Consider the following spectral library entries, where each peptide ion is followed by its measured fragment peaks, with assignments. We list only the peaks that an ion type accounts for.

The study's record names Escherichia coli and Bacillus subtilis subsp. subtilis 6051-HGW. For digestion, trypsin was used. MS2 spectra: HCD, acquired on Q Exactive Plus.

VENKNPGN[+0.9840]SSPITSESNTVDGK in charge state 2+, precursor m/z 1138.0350
picco 204.1337: 27.8 y2, picco 229.1178: 6.8 b2, picco 243.1456: 31.7 NK internal,
picco 319.1614: 20.3 y3, picco 343.1594: 9.9 b3, picco 454.2324: 4.5 b4-17,
picco 471.2573: 24.5 b4, picco 519.2819: 6.4 y5, picco 567.2910: 18.2 b5-18,
picco 568.2770: 19.3 b5-17, picco 585.2999: 97.7 b5, picco 720.3552: 9.3 y7,
picco 854.4035: 28.8 b8, picco 936.4286: 8.1 y9, picco 1023.9775: 6.2 y20^2,
picco 1037.4728: 21.8 y10, picco 1129.5326: 31.5 prec-17^2, picco 1334.6604: 16.3 y13,
picco 1421.6924: 32.4 y14, picco 1426.7081: 5.6 b14, picco 1536.6956: 18.8 y15,
picco 1690.7782: 100.0 y17, picco 1804.8364: 21.5 y18
Confidence in the match: good

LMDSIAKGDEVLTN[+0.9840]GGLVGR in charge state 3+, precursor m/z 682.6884
picco 175.1190: 25.1 y1, picco 201.1232: 12.4 SI internal, picco 215.1393: 9.3 LT internal,
picco 217.1367: 38.5 a2, picco 245.1325: 7.1 b2, picco 331.2093: 11.0 y3,
picco 360.1608: 6.7 b3, picco 387.7084: 14.0 y8^2, picco 435.2490: 6.8 y9-18^2,
picco 501.3189: 6.3 y5, picco 558.3378: 62.4 y6, picco 673.3627: 100.0 y7,
picco 774.4115: 94.4 y8, picco 887.4976: 26.0 y9, picco 892.4612: 8.3 y18-18^2,
picco 901.4708: 9.9 y18^2, picco 931.4462: 8.9 b9, picco 1060.4918: 13.0 b10,
picco 1159.5620: 49.3 b11
Confidence in the match: firm

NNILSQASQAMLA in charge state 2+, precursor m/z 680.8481
picco 101.0712: 4.7 imm. Q, picco 104.0532: 38.4 imm. M, picco 175.0908: 3.1 AM-28 internal,
picco 198.0872: 5.7 SQ-18 internal, picco 200.1034: 4.3 QA internal, picco 203.0857: 3.6 AM internal,
picco 203.1391: 63.0 y2, picco 212.0668: 16.9 b2-17, picco 216.0975: 11.3 SQ internal,
picco 217.1376: 20.0 ML-28 internal, picco 229.0928: 87.2 b2, picco 245.1318: 13.1 ML internal,
picco 269.1264: 3.5 SQA-18 internal, picco 287.1346: 15.3 SQA internal, picco 314.1797: 6.2 a3,
picco 316.1685: 3.7 y3-18, picco 334.1793: 4.4 y3, picco 342.1767: 100.0 b3,
picco 358.1738: 4.7 ASQA internal, picco 418.1771: 3.2 SQAM internal, picco 455.2606: 31.7 b4,
picco 542.2906: 3.4 b5, picco 652.3447: 3.1 b6-18, picco 653.3193: 3.4 b6-17,
picco 670.3568: 4.7 b6, picco 724.3622: 5.3 b7-17, picco 741.3929: 19.7 b7,
picco 956.4706: 11.2 b9, picco 1009.4957: 12.4 b10-18, picco 1010.4823: 16.2 b10-17,
picco 1027.5150: 45.0 b10, picco 1141.5278: 3.9 b11-17
Confidence in the match: firm